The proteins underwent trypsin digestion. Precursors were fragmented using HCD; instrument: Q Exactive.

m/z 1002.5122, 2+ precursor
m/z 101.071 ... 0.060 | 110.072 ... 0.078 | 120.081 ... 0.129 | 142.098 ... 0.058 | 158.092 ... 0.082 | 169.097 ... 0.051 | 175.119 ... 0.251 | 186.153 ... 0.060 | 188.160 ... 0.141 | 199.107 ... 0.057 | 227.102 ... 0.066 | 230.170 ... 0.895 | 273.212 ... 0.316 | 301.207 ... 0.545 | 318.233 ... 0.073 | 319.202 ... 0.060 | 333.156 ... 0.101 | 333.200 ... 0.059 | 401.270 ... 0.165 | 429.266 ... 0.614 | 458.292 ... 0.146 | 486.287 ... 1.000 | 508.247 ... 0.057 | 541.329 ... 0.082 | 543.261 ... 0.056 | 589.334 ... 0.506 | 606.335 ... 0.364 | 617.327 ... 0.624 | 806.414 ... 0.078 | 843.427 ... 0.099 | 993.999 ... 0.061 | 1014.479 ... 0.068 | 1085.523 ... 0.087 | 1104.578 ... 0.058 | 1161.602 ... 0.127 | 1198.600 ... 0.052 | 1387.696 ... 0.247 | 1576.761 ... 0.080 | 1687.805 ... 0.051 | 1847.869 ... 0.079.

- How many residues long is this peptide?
  Number of residues: 18.

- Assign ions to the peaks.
  - y1, 175.119
- y5, 606.335
- y7, 806.414
- y11, 1104.578
- y12, 1161.602
- y14, 1387.696
- b1, 301.207
- b2, 429.266
- b3, 486.287
- b4, 617.327
- b6, 843.427
- b9, 1014.479
- b10, 1085.523
- b11, 1198.600
- y1-17, 158.092
- a1, 273.212
- a2, 401.270
- a3, 458.292
- a4, 589.334
- prec-17^2, 993.999
- PE-28 internal, 199.107
- PE internal, 227.102
- GFQ internal, 333.156
- imm(Q), 101.071
- imm(F), 120.081
- cleaved tag, 230.170

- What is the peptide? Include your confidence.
  (+229.16)-AQGMPEGGGALAEGFQVR
Posterior probability: 0.99
Not ruled out: nothing close

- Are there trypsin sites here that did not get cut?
  None.

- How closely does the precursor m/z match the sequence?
  Using the theoretical m/z of 1002.5122, one obtains an error of 0.0 ppm.

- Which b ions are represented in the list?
  b1, b2, b3, b4, b6, b9, b10 and b11.

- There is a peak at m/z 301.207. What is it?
  The peak at m/z 301.207 belongs to b1, i.e. the first residue (A), charge 1+.